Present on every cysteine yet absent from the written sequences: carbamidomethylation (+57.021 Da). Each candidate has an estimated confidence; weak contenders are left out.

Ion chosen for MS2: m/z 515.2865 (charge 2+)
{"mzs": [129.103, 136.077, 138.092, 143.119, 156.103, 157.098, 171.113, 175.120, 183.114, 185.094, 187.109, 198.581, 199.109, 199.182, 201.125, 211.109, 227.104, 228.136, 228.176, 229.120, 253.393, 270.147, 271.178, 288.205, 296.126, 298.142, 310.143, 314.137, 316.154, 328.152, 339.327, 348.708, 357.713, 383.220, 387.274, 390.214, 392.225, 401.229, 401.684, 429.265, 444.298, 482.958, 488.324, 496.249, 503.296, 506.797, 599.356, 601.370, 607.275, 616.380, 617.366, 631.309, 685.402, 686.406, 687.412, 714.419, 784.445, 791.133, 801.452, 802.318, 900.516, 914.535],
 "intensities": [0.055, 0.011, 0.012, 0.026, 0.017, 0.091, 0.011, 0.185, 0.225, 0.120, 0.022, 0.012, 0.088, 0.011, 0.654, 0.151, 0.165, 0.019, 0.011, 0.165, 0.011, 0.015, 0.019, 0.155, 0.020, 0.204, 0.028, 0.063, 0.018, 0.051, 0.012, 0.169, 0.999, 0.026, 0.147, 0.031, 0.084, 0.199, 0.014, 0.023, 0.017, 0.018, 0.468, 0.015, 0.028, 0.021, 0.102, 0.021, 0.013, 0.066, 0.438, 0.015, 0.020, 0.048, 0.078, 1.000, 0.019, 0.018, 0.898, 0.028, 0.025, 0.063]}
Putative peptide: EVSPETVLR - 99%
Calculated monoisotopic mass: 1028.5502 Da | Mass error: +8.0 ppm | Backbone bonds with an ion: 8 of 8 | Measured neutral mass: 1028.558 Da
Labelled peaks: 175.120 is y1, 288.205 is y2, 387.274 is y3, 488.324 is y4, 617.366 is y5, 714.419 is y6, 357.713 is y6++, 801.452 is y7, 401.229 is y7++, 900.516 is y8, 229.120 is b2, 316.154 is b3, 271.178 is y2-NH3, 599.356 is y5-H2O, 348.708 is y6-H2O++, 392.225 is y7-H2O++, 211.109 is b2-H2O, 298.142 is b3-H2O, 201.125 is a2, 157.098 is internal SP-CO, 185.094 is internal SP, 187.109 is internal VS, 199.109 is internal PE-CO, 227.104 is internal PE, 296.126 is internal SPE-H2O, 310.143 is internal PET-H2O, 314.137 is internal SPE, 328.152 is internal PET

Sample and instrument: The sample originates from Homo sapiens. Precursor fragmentation: HCD.